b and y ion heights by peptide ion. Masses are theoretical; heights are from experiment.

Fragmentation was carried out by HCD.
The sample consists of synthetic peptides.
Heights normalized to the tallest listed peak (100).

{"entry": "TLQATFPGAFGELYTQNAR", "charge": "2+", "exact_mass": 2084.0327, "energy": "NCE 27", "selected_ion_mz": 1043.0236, "mz": [1423.696, 1570.765, 712.352, 1034.531, 1198.585, 785.886, 1051.517, 1671.812, 343.198, 414.235, 752.369, 589.305, 662.351, 1269.622, 1742.850, 515.282, 1326.644, 175.119, 488.258, 887.462, 935.958, 994.495], "rel_int": [100, 19, 17, 12, 12, 9, 9, 8, 7, 7, 7, 6, 6, 6, 6, 5, 5, 3, 3, 3, 3, 3], "label": ["y13+", "y14+", "y13++", "b10+", "y10+", "y14++", "y9+", "y15+", "b3+", "b4+", "y6+", "y5+", "b6+", "y11+", "y16+", "b5+", "y12+", "y1+", "y4+", "b9+", "y17++", "y8+"]}

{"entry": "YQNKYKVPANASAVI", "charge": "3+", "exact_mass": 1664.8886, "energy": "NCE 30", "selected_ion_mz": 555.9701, "mz": [132.102, 718.370, 292.129, 682.852, 767.904, 924.494, 231.170, 639.336, 406.172, 603.817, 697.330, 534.267, 546.795], "rel_int": [100, 90, 38, 25, 24, 18, 17, 17, 9, 9, 8, 6, 4], "label": ["y1+", "b13++", "b2+", "b12++", "b14++", "b7+", "y2+", "b11++", "b3+", "b10++", "b5+", "b4+", "b9++"]}

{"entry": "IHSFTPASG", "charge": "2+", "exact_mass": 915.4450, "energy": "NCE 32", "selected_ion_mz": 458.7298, "mz": [163.071, 586.298, 251.150, 754.388, 338.182, 331.161, 485.251, 342.179, 293.653, 683.351, 377.698, 421.214], "rel_int": [100, 74, 56, 25, 21, 13, 9, 7, 4, 3, 2, 2], "label": ["y2+", "b5+", "b2+", "b7+", "b3+", "y4+", "b4+", "b6++", "b5++", "b6+", "b7++", "b8++"]}

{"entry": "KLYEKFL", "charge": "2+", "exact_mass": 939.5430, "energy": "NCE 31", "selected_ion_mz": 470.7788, "mz": [407.265, 699.371, 279.170, 662.387, 534.292, 132.102, 812.455, 536.308, 242.186, 809.456], "rel_int": [100, 100, 93, 87, 73, 60, 53, 40, 27, 20], "label": ["y3+", "y5+", "y2+", "b5+", "b4+", "y1+", "y6+", "y4+", "b2+", "b6+"]}

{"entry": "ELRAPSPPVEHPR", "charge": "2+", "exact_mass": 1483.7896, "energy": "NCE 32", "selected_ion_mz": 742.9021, "mz": [734.394, 678.381, 1015.532, 409.231, 1076.573, 1086.569, 272.172, 399.235, 175.119, 831.447, 1213.632, 416.227, 470.272, 607.320, 621.839, 508.270, 654.357, 947.531, 243.134, 424.735, 918.479, 1310.685], "rel_int": [100, 97, 38, 35, 29, 26, 21, 20, 17, 15, 13, 12, 9, 7, 7, 5, 4, 4, 3, 3, 3, 3], "label": ["y6+", "y12++", "y9+", "y3+", "b10+", "y10+", "y2+", "b3+", "y1+", "y7+", "b11+", "y7++", "b4+", "b11++", "y11++", "y9++", "b6+", "b9+", "b2+", "b8++", "y8+", "b12+"]}

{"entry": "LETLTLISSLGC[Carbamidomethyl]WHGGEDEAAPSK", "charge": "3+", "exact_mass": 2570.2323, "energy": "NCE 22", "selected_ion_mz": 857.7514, "mz": [950.928, 894.386, 1057.994, 1007.470, 750.812, 850.870, 1165.060, 243.134, 344.182, 671.397, 722.302, 1114.536, 807.354, 784.482, 331.198, 457.266, 558.313, 871.513, 1128.651, 147.113], "rel_int": [100, 94, 52, 42, 41, 40, 37, 32, 24, 21, 18, 17, 16, 12, 11, 11, 11, 4, 3, 2], "label": ["y18++", "y17++", "y20++", "y19++", "y14++", "y16++", "y22++", "b2+", "b3+", "b6+", "y13++", "y21++", "y15++", "b7+", "y3+", "b4+", "b5+", "b8+", "b11+", "y1+"]}

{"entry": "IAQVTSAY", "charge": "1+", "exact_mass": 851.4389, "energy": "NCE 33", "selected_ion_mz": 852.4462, "mz": [313.187, 185.128, 412.255, 253.118, 540.266, 513.303, 182.081, 340.150, 441.198, 600.335, 671.372], "rel_int": [100, 17, 15, 7, 7, 6, 5, 4, 4, 3, 2], "label": ["b3+", "b2+", "b4+", "y2+", "y5+", "b5+", "y1+", "y3+", "y4+", "b6+", "b7+"]}

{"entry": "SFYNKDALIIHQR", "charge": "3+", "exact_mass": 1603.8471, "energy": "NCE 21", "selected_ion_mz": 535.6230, "mz": [685.881, 553.320, 440.236, 939.457, 526.774, 235.108, 333.706, 604.349, 1052.541, 220.622, 277.164, 425.767, 666.405, 826.373, 547.327, 651.846, 755.336], "rel_int": [100, 70, 50, 50, 40, 30, 30, 30, 30, 20, 20, 20, 20, 20, 10, 10, 10], "label": ["y11++", "y4+", "y3+", "b8+", "b9++", "b2+", "y5++", "y10++", "b9+", "y3++", "y4++", "y7++", "y5+", "b7+", "y9++", "b11++", "b6+"]}

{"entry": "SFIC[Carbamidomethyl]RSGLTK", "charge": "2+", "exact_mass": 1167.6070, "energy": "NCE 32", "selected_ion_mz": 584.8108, "mz": [821.430, 921.461, 934.514, 235.108, 467.761, 248.160, 147.113, 1022.509, 808.377, 541.295, 661.399, 505.298, 664.324, 348.192, 411.219, 751.356, 418.266, 361.245], "rel_int": [100, 99, 95, 68, 60, 59, 53, 48, 38, 29, 18, 12, 12, 9, 8, 8, 4, 2], "label": ["y7+", "b8+", "y8+", "b2+", "y8++", "y2+", "y1+", "b9+", "b7+", "y9++", "y6+", "y5+", "b5+", "b3+", "y7++", "b6+", "y4+", "y3+"]}

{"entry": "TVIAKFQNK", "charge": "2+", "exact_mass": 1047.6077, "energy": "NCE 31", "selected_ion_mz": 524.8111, "mz": [848.499, 201.123, 735.415, 424.753, 664.378, 536.283, 314.207, 474.287, 261.156, 368.211, 147.113, 332.692, 389.214, 385.245, 660.408, 788.466, 947.567], "rel_int": [100, 69, 69, 59, 29, 28, 14, 10, 8, 8, 7, 7, 7, 4, 2, 2, 2], "label": ["y7+", "b2+", "y6+", "y7++", "y5+", "y4+", "b3+", "y8++", "y2+", "y6++", "y1+", "y5++", "y3+", "b4+", "b6+", "b7+", "y8+"]}

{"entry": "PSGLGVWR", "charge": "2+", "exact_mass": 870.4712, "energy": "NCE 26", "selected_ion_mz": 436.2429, "mz": [774.426, 687.394, 517.288, 185.092, 242.114, 630.372, 355.198, 175.119, 361.198, 460.267, 511.287], "rel_int": [100, 56, 31, 18, 9, 7, 6, 4, 4, 3, 2], "label": ["y7+", "y6+", "y4+", "b2+", "b3+", "y5+", "b4+", "y1+", "y2+", "y3+", "b6+"]}

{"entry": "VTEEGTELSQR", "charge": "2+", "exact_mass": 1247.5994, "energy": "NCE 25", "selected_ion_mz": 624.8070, "mz": [790.405, 1048.491, 919.448, 201.123, 390.210, 575.273, 503.294, 632.336, 524.749, 733.384, 459.209, 1149.538, 330.166, 175.119, 303.178, 516.230, 746.320, 617.278, 859.404, 460.228, 395.706], "rel_int": [100, 78, 69, 66, 53, 45, 42, 36, 30, 26, 24, 16, 13, 11, 11, 9, 5, 4, 4, 3, 2], "label": ["y7+", "y9+", "y8+", "b2+", "y3+", "y10++", "y4+", "y5+", "y9++", "y6+", "b4+", "y10+", "b3+", "y1+", "y2+", "b5+", "b7+", "b6+", "b8+", "y8++", "y7++"]}

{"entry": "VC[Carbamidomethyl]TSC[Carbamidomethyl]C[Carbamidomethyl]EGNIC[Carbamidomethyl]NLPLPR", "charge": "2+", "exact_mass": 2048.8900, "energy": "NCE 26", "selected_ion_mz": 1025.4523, "mz": [482.309, 272.172, 869.466, 1153.615, 895.903, 1181.438, 595.393, 260.106, 1568.596, 982.550, 1282.657, 1442.688, 709.436, 975.918, 361.154, 897.290, 1068.354, 1096.593, 801.863, 845.379, 1689.751, 1602.719, 385.256, 448.186, 175.119, 608.217, 954.311, 1455.512, 1790.798], "rel_int": [100, 51, 48, 28, 21, 21, 18, 16, 16, 15, 14, 14, 12, 12, 8, 8, 8, 8, 6, 6, 6, 5, 3, 3, 2, 2, 2, 2, 2], "label": ["y4+", "y2+", "y7+", "y10+", "y15++", "b10+", "y5+", "b2+", "b13+", "y8+", "y11+", "y12+", "y6+", "y16++", "b3+", "b7+", "b9+", "y9+", "y13++", "y14++", "y14+", "y13+", "y3+", "b4+", "y1+", "b5+", "b8+", "b12+", "y15+"]}

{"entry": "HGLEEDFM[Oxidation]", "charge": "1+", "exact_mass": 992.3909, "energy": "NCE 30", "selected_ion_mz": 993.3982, "mz": [681.284, 437.214, 195.088, 308.172, 828.352, 566.257, 313.122, 166.053], "rel_int": [100, 70, 68, 56, 50, 46, 19, 17], "label": ["b6+", "b4+", "b2+", "b3+", "b7+", "b5+", "y2+", "y1+"]}